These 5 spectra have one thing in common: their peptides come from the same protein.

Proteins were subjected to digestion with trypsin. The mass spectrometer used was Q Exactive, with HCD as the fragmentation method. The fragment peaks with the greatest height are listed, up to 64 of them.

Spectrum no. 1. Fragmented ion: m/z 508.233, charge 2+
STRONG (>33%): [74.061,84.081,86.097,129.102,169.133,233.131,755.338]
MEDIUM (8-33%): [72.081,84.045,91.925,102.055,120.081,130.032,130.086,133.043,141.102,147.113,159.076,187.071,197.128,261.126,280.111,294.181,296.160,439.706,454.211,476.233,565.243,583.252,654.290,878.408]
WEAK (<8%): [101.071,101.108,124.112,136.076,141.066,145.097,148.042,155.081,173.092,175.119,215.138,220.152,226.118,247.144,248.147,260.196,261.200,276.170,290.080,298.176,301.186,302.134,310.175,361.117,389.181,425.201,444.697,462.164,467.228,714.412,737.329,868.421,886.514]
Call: M(+15.99)LTAEC(+57.02)FK
Posterior probability: 0.99
Peak identities: 147.113 is y_1, 294.181 is y_2, 454.211 is y_3, 583.252 is y_4, 654.290 is y_5, 755.338 is y_6, 868.421 is y_7, 261.126 is b_2, 129.102 is y_1-H2O, 130.086 is y_1-NH3, 276.170 is y_2-H2O, 565.243 is y_4-H2O, 737.329 is y_6-H2O, 197.128 is b_2-CH4SO, 298.176 is b_3-CH4SO, 233.131 is a_2, 476.233 is prec-CH4SO++, 145.097 is int. TA-CO, 155.081 is int. TA-H2O, 173.092 is int. TA, 215.138 is int. LT, 290.080 is int. EC(+57.02), 302.134 is int. TAE, 361.117 is int. AEC(+57.02), 462.164 is int. TAEC(+57.02), 74.061 is imm(T), 84.045 is imm(E-H2O), 84.081 is imm(K-NH3), 86.097 is imm(L/I), 101.108 is imm(K), 102.055 is imm(E), 120.081 is imm(F), 133.043 is imm(C(cam))

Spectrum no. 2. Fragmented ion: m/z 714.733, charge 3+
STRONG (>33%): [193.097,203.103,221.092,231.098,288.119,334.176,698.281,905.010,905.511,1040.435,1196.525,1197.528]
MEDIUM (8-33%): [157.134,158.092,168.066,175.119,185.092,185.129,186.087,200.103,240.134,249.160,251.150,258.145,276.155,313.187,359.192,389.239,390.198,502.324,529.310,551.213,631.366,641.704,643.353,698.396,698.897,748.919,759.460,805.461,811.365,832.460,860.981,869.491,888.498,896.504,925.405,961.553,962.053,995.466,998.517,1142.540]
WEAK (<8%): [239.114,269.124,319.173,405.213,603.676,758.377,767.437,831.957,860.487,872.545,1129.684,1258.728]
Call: GYIAQLTHEEKIKELLEK
Posterior probability: 0.99
Peak identities: 276.155 is y_2, 389.239 is y_3, 502.324 is y_4, 631.366 is y_5, 759.460 is y_6, 872.545 is y_7, 1129.684 is y_9, 1258.728 is y_10, 698.396 is y_11++, 748.919 is y_12++, 805.461 is y_13++, 869.491 is y_14++, 905.010 is y_15++, 603.676 is y_15+++, 961.553 is y_16++, 221.092 is b_2, 334.176 is b_3, 405.213 is b_4, 1142.540 is b_10, 258.145 is y_2-H2O, 860.487 is y_14-H2O++, 860.981 is y_14-NH3++, 896.504 is y_15-NH3++, 193.097 is a_2, 157.134 is int. IA-CO, 185.129 is int. IA, 200.103 is int. AQ, 239.114 is int. TH, 313.187 is int. IAQ, 698.897 is y_11++ M+1, 905.511 is y_15++ M+1, 962.053 is y_16++ M+1

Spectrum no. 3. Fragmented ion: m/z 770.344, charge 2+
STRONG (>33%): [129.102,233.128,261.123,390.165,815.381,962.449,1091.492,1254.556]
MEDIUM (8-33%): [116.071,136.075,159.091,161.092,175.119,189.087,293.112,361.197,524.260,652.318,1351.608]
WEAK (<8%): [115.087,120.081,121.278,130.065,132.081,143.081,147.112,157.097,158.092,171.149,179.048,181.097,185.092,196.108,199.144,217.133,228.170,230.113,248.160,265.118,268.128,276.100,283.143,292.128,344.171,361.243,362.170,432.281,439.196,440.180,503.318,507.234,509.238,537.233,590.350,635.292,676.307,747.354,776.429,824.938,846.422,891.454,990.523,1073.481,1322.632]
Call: TSPYEFYQYWR
Posterior probability: 0.90
Peak identities: 175.119 is y_1, 361.197 is y_2, 524.260 is y_3, 652.318 is y_4, 815.381 is y_5, 962.449 is y_6, 1091.492 is y_7, 1254.556 is y_8, 1351.608 is y_9, 676.307 is y_9++, 189.087 is b_2, 158.092 is y_1-NH3, 344.171 is y_2-NH3, 507.234 is y_3-NH3, 635.292 is y_4-NH3, 1073.481 is y_7-H2O, 268.128 is b_3-H2O, 161.092 is a_2, 157.097 is int. SP-CO, 185.092 is int. SP, 233.128 is int. PY-CO, 261.123 is int. PY, 265.118 is int. YE-CO, 292.128 is int. YQ, 293.112 is int. YE, 390.165 is int. PYE, 439.196 is int. FYQ, 440.180 is int. YEF, 537.233 is int. PYEF, 120.081 is imm(F), 136.075 is imm(Y), 159.091 is imm(W)

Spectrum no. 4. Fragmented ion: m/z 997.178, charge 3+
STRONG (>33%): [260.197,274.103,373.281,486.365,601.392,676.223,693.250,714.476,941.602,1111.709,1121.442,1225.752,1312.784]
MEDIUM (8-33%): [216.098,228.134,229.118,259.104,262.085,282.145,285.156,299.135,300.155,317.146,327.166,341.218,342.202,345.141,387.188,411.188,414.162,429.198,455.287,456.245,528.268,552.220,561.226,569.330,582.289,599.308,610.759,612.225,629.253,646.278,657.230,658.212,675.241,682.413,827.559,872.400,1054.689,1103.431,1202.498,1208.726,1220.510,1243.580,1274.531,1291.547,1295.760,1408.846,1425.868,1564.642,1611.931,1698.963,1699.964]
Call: GASTDNM(+15.99)PTTEVASGELSNGINIIDLLLK
Posterior probability: 0.99
Peak identities: 260.197 is y_2, 373.281 is y_3, 486.365 is y_4, 601.392 is y_5, 714.476 is y_6, 827.559 is y_7, 941.602 is y_8, 1054.689 is y_9, 1111.709 is y_10, 1225.752 is y_11, 1312.784 is y_12, 1425.868 is y_13, 1611.931 is y_15, 1698.963 is y_16, 216.098 is b_3, 317.146 is b_4, 693.250 is b_7, 1121.442 is b_11, 1220.510 is b_12, 1291.547 is b_13, 1564.642 is b_16, 1208.726 is y_11-NH3, 1295.760 is y_12-NH3, 1408.846 is y_13-NH3, 299.135 is b_4-H2O, 414.162 is b_5-H2O, 629.253 is b_7-CH4SO, 675.241 is b_7-H2O, 676.223 is b_7-NH3, 1103.431 is b_11-H2O, 1202.498 is b_12-H2O, 1274.531 is b_13-NH3, 228.134 is int. IN, 229.118 is int. EV, 259.104 is int. SNG, 262.085 is int. NM(+15.99), 274.103 is int. SGE, 282.145 is int. PTT-H2O, 285.156 is int. NGI, 300.155 is int. PTT, 341.218 is int. INI, 342.202 is int. IID, 345.141 is int. ASGE, 387.188 is int. EVAS, 429.198 is int. PTTE, 455.287 is int. IIDL, 456.245 is int. NIID, 528.268 is int. PTTEV, 1699.964 is y_16 M+1

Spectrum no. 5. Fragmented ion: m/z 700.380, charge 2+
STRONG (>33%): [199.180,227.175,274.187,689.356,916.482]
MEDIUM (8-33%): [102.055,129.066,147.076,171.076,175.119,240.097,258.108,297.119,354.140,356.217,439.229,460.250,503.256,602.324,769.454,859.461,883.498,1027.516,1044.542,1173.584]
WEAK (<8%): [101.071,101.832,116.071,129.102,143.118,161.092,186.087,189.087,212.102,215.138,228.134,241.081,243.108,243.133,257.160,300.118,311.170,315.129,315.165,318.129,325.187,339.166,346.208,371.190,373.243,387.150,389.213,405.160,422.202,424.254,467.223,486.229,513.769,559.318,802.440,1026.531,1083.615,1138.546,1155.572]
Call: LIEQGGISVNDVR
Posterior probability: 0.99
Peak identities: 175.119 is y_1, 274.187 is y_2, 389.213 is y_3, 503.256 is y_4, 602.324 is y_5, 689.356 is y_6, 802.440 is y_7, 859.461 is y_8, 916.482 is y_9, 1044.542 is y_10, 1173.584 is y_11, 227.175 is b_2, 356.217 is b_3, 257.160 is y_2-NH3, 486.229 is y_4-NH3, 1026.531 is y_10-H2O, 1027.516 is y_10-NH3, 513.769 is y_10-H2O++, 1155.572 is y_11-H2O, 199.180 is a_2, 186.087 is int. QG, 215.138 is int. IE-CO, 228.134 is int. GGI, 240.097 is int. EQ-H2O, 243.108 is int. QGG, 243.133 is int. IE, 258.108 is int. EQ, 297.119 is int. EQG-H2O, 315.129 is int. EQG, 315.165 is int. GGIS, 371.190 is int. IEQ, 101.071 is imm(Q), 102.055 is imm(E)

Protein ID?
Tyrosine--tRNA ligase (tyrS, A3DDC9, Acetivibrio thermocellus).

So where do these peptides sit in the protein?
GYIAQLTHEEKIKELLEK (12-29), MLTAECFK (147-154), TSPYEFYQYWR (244-254), GASTDNMPTTEVASGELSNGINIIDLLLK (322-350), LIEQGGISVNDVR (363-375).

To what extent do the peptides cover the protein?
19% coverage, from 79 of 408 residues.